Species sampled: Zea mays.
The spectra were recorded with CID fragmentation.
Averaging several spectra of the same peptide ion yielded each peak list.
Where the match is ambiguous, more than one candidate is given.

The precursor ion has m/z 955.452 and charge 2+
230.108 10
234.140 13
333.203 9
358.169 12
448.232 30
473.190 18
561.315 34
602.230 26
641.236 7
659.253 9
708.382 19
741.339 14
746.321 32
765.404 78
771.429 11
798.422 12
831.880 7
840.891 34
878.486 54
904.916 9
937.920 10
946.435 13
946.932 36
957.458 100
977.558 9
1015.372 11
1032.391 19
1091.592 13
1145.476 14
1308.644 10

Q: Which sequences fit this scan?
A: TQQDEGC(cam)NVLGFLDVSK (high, 99%)

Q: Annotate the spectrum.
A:
230.108 → b2
234.140 → y2
333.203 → y3
358.169 → b3
448.232 → y4
473.190 → b4
561.315 → y5
602.230 → b5
641.236 → b6-H2O
659.253 → b6
708.382 → y6
765.404 → y7
831.880 → y15-H2O(2+)
840.891 → y15(2+)
878.486 → y8
904.916 → y16(2+)
946.435 → precursor-H2O(2+)
946.932 → precursor-NH3(2+)
977.558 → y9
1015.372 → b9-NH3
1032.391 → b9
1091.592 → y10
1145.476 → b10
1308.644 → y12